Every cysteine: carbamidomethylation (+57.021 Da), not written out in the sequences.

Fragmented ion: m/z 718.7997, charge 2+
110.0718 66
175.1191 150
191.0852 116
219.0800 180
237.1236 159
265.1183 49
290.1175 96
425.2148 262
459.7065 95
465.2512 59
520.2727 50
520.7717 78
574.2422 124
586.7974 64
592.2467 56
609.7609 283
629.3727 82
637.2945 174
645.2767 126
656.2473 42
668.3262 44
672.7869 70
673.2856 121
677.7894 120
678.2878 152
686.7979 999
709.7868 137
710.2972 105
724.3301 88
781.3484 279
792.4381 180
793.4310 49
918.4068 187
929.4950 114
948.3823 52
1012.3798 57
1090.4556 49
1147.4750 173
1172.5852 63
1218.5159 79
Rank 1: M(+15.99)AAGGDHGSPDSYR
Est. probability: 99%
PTMs: oxidation on M1 | Error: +4.3 ppm | Matched intensity: 71% | Bonds covered: 10 of 13 | Measured neutral mass: 1435.585 Da | Order not shown by the fragments: G5-D6, P10-D11, S12-Y13
Labelled peaks: 686.7979 [precursor-CH4SO++], 609.7609 [y_12++], 781.3484 [y_7], 425.2148 [y_3], 918.4068 [y_8], 219.0800 [b_2], 637.2945 [y_5], 1147.4750 [y_11], 175.1191 [y_1], 709.7868 [precursor-H2O++], 645.2767 [y_13++], 574.2422 [y_11++], 191.0852 [a_2], 290.1175 [b_3], 459.7065 [y_8++], 724.3301 [y_6], 1218.5159 [y_12], 110.0718 [immonium H], 1012.3798 [b_11], 592.2467 [b_7-CH4SO], 948.3823 [b_11-CH4SO], 1090.4556 [y_10], 656.2473 [b_7]

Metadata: The origin of the sample is Homo sapiens. Proteins were proteolysed with trypsin. Mass spectrometer Q Exactive, fragmentation HCD.